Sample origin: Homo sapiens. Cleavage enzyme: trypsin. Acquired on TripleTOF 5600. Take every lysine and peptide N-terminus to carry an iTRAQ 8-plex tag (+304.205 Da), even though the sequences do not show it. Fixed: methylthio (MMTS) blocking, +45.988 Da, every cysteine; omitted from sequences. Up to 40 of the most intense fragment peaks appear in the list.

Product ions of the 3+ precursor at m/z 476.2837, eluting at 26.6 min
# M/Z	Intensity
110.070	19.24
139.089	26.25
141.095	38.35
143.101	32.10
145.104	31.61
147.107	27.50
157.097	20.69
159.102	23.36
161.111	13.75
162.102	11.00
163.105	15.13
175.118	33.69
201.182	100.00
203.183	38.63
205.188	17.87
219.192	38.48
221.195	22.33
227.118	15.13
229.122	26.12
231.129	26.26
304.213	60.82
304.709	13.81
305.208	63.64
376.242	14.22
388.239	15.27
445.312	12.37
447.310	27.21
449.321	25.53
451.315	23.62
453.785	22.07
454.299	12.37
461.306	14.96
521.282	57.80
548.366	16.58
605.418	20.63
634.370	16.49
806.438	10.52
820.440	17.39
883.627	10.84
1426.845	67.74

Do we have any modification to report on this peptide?
Modifications to report: none.

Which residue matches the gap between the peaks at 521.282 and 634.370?
A difference of 113.088 is observed; it matches leucine or isoleucine (L/I), residue mass 113.084.

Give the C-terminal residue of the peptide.
Arginine, R.

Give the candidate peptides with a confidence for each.
TDLADKR
Estimated confidence: 0.90

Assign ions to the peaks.
175.118: y1, 304.213: y2(2+), 453.785: y5(2+), 521.282: b2, 634.370: b3, 820.440: b5, 388.239: y4-18(2+), 1426.845: parent

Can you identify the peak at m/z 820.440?
Assignment for m/z 820.440: b5, i.e. the first 5 residues (TDLAD), charge 1+.

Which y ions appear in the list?
y1, y2 and y5.

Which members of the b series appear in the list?
b2, b3 and b5.